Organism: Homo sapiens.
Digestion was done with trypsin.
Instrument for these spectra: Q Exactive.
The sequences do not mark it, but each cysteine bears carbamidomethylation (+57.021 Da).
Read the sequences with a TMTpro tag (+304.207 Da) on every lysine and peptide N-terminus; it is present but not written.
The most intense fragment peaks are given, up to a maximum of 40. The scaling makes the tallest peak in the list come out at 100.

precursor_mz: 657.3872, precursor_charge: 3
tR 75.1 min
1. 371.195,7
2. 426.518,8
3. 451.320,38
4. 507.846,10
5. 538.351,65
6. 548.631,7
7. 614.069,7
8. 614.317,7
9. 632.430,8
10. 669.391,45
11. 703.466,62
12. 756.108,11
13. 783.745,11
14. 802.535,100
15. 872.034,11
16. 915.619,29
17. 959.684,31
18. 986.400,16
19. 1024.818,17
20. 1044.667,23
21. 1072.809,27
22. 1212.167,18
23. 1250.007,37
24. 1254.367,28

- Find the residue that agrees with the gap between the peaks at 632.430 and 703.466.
  The gap comes to 71.036. The residue that fits is alanine (A), residue mass 71.037.

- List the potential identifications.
  ITLAVLEQEMSK
Estimated probability: 99%
Lower-ranked matches: -

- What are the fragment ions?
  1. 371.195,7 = int(LEQ)
2. 426.518,8 = unknown
3. 451.320,38 = y1
4. 507.846,10 = unknown
5. 538.351,65 = y2
6. 548.631,7 = unknown
7. 614.069,7 = unknown
8. 614.317,7 = unknown
9. 632.430,8 = b3
10. 669.391,45 = y3
11. 703.466,62 = b4
12. 756.108,11 = unknown
13. 783.745,11 = unknown
14. 802.535,100 = b5
15. 872.034,11 = unknown
16. 915.619,29 = b6
17. 959.684,31 = unknown
18. 986.400,16 = unknown
19. 1024.818,17 = unknown
20. 1044.667,23 = b7
21. 1072.809,27 = unknown
22. 1212.167,18 = unknown
23. 1250.007,37 = unknown
24. 1254.367,28 = unknown

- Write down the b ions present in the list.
  b3, b4, b5, b6 and b7.

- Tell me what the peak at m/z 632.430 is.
  m/z 632.430 is labelled b3, which refers to the first 3 residues (ITL), charge 1+.

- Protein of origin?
  Ectopic P granules protein 5 homolog (EPG5, Q9HCE0), residues 2233 to 2244.